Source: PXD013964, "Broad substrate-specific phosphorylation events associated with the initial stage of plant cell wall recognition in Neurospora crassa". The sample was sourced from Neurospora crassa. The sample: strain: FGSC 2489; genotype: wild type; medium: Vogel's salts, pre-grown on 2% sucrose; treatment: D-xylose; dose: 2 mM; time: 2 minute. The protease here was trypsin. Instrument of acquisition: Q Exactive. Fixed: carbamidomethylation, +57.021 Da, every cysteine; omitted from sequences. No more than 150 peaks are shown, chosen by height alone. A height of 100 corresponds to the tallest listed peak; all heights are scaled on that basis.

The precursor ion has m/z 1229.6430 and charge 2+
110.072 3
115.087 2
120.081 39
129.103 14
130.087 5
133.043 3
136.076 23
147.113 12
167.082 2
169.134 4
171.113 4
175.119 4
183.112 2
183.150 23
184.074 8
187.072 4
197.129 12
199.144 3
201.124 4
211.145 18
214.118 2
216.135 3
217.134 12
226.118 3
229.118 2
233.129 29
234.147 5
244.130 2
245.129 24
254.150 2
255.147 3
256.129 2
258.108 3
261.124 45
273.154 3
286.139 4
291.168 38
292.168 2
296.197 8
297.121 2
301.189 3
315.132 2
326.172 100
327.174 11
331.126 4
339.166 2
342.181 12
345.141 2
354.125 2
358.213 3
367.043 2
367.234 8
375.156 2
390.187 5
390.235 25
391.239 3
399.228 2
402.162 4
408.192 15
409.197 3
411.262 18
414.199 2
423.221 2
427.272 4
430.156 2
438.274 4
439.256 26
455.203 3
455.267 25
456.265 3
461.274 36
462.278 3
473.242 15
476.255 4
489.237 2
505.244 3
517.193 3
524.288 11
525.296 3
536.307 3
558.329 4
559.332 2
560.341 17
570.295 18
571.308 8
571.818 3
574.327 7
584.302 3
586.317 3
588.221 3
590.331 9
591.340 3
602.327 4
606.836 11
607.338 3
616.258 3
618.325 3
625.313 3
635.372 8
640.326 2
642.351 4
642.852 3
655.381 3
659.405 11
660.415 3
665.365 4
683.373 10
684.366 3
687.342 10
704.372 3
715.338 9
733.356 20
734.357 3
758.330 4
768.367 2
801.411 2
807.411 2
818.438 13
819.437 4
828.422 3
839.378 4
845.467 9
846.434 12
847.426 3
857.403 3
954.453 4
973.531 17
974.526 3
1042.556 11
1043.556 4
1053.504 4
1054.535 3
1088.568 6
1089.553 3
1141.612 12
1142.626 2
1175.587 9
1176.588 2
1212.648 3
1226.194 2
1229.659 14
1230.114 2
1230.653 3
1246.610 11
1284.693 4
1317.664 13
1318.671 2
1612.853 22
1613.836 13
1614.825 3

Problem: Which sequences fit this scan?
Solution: YPFPLDLPVVAASDGAGEVVAVGSK
Conf.: 99%

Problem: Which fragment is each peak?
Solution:
120.081	Imm-F
129.103	y1-18
130.087	y1-17
136.076	Imm-Y
147.113	y1
169.134	internal PV-28
171.113	internal VA
183.150	internal PL-28
187.072	internal GE
197.129	internal PV
199.144	internal VV
201.124	internal LD-28
211.145	internal PL
216.135	y2-18
217.134	internal PF-28
226.118	internal VGS-18
229.118	internal LD
233.129	a2
234.147	y2
244.130	internal VGS
245.129	internal PF
258.108	internal AGE
261.124	b2
273.154	y3-18
286.139	internal GEV
291.168	y3
296.197	internal PVV
315.132	internal GAGE
326.172	internal PLD
327.174	internal PLD isotope
331.126	internal ASDG
342.181	internal PFP
345.141	internal AASD
358.213	internal FPL
367.234	internal PVVA
390.187	b3-18
390.235	y4
391.239	y4 isotope
408.192	b3
409.197	b3 isotope
438.274	internal PVVAA
439.256	internal PLDL
455.267	internal PFPL
461.274	y5
462.278	y5 isotope
473.242	internal FPLD
505.244	b4
536.307	internal PLDLP
560.341	y6
570.295	internal PFPLD
590.331	a5
591.340	a5 isotope
618.325	b5
635.372	internal PLDLPV
659.405	y7
683.373	internal PFPLDL
715.338	b6-18
733.356	b6
734.357	b6 isotope
828.422	b7-18
845.467	y9
846.434	b7
973.531	y11
974.526	y11 isotope
1042.556	b9
1043.556	b9 isotope
1088.568	y12
1141.612	b10
1175.587	y13
1176.588	y13 isotope
1212.648	b11
1246.610	y14
1317.664	y15
1318.671	y15 isotope
1612.853	y18
1613.836	b16

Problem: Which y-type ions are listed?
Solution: y1, y2, y3, y4, y5, y6, y7, y9, y11, y12, y13, y14, y15 and y18.

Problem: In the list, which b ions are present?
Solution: b2, b3, b4, b5, b6, b7, b9, b10, b11 and b16.

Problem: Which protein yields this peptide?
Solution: Zinc-containing alcohol dehydrogenase (mig-6, Q7S0R4), residues 58 to 82.